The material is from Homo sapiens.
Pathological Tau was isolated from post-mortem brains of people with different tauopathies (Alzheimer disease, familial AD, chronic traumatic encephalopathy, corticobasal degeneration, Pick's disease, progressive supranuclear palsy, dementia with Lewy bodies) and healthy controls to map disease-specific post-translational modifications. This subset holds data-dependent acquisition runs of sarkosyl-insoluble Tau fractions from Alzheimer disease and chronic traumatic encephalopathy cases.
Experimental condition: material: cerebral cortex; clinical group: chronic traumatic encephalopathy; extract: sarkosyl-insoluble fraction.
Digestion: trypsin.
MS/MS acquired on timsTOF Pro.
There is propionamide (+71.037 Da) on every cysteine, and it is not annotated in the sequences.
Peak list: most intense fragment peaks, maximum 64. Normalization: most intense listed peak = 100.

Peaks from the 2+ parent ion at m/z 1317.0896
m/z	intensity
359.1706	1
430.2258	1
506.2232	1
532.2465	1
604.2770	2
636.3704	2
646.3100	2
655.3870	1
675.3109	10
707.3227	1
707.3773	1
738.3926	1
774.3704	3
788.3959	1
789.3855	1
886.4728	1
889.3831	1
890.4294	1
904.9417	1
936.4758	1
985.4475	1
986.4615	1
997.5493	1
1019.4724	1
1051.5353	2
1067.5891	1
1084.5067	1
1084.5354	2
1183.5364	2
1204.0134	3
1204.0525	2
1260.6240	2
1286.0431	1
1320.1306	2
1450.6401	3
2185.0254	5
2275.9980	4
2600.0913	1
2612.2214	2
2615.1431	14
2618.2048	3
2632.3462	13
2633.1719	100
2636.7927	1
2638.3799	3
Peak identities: 359.17 (b3), 430.23 (y4), 604.28 (y5), 646.31 (b5), 675.31 (y6), 774.37 (b6), 788.40 (y7), 889.38 (b7), 985.45 (y17-H2O 2+), 1183.54 (b9), 1450.64 (y13), 2633.17 (prec)
Likeliest peptide: QVMCLQDFFGDDDIFIACGPEK
Reliability: 90%
PTMs: only the fixed ones | Molecular formula: C116H173N27O37S3 | Calculated mass: 2632.1648 Da | Explained intensity: 62% | Bonds covered: 9 of 21 | Taxon: Homo sapiens | Residues whose order the peaks leave open: Q1-M3, C4-L5, G10-F15, G19-K22